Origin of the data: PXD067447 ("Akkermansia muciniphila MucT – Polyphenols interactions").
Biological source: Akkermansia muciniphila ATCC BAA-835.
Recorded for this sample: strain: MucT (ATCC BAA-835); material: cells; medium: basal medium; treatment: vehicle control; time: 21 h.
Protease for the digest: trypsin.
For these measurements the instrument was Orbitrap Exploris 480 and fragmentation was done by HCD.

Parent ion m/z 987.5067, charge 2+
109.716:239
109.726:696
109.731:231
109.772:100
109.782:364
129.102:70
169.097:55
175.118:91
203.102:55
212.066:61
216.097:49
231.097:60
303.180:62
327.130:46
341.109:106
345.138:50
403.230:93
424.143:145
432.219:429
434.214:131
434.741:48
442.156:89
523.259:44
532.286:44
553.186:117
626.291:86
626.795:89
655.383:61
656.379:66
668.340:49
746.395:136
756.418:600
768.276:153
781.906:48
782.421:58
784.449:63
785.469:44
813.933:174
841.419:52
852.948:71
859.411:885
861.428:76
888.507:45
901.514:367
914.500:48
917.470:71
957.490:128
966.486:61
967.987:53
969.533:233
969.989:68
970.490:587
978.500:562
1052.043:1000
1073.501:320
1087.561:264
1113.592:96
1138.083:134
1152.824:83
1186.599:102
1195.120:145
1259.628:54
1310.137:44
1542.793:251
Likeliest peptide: FAEDKNRPDLKLDEAGR 99%
Modified residues: none | Molecular formula: C84H136N26O29 | Calculated monoisotopic mass: 1972.9967 Da | Precursor mass error: +1.1 ppm | Share of listed intensity explained: 29% | Backbone bonds with an ion: 8 of 16 | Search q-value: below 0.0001 | From protein: L-fucose isomerase (fucI, B2UN39) | Organism: Akkermansia muciniphila
Labelled peaks: y1 at 175.118, y3 at 303.180, y4 at 432.219, y8 at 901.514, y10 at 1113.592, y13++ at 756.418, y14++ at 813.933, b7 at 861.428, b9 at 1073.501, b10 at 1186.599, b13 at 1542.793, parent-H2O++ at 978.500